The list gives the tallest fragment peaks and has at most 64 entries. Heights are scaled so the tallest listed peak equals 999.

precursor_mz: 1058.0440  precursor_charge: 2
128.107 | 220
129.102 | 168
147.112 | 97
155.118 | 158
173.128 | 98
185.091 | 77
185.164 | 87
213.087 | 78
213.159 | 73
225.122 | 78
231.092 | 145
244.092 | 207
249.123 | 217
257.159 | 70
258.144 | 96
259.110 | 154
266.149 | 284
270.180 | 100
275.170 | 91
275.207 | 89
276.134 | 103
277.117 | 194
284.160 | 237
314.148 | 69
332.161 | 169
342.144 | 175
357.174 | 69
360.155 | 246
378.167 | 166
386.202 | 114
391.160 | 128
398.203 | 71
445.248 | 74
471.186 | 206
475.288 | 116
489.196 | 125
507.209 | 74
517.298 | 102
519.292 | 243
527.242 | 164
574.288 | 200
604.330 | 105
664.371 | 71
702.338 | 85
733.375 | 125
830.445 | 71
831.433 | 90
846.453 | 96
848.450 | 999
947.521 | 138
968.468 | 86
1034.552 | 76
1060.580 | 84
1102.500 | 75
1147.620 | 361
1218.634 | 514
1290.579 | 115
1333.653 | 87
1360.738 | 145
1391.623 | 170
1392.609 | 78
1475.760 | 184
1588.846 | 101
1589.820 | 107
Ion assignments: 128.107 [a1]; 129.102 [y1-H2O]; 147.112 [y1]; 266.149 [b2-H2O]; 275.207 [y2]; 284.160 [b2]; 357.174 [int NEL]; 398.203 [b3]; 475.288 [y4]; 527.242 [b4]; 604.330 [y5]; 733.375 [y6]; 846.453 [y7]; 968.468 [b8]; 1060.580 [y9]; 1147.620 [y10]; 1360.738 [y12]; 1475.760 [y13]; 1588.846 [y14]
Top hit: (ac)-LQNELDNVSTLLEEAEKK - 0.80

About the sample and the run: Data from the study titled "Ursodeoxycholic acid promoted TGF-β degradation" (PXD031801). The material is from Mus musculus. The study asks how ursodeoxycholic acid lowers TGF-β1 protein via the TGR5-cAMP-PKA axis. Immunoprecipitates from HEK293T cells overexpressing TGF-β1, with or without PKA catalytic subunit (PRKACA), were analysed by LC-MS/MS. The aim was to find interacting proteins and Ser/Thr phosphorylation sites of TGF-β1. The enzyme used for digestion was trypsin. Measured on Orbitrap Fusion Lumos (HCD).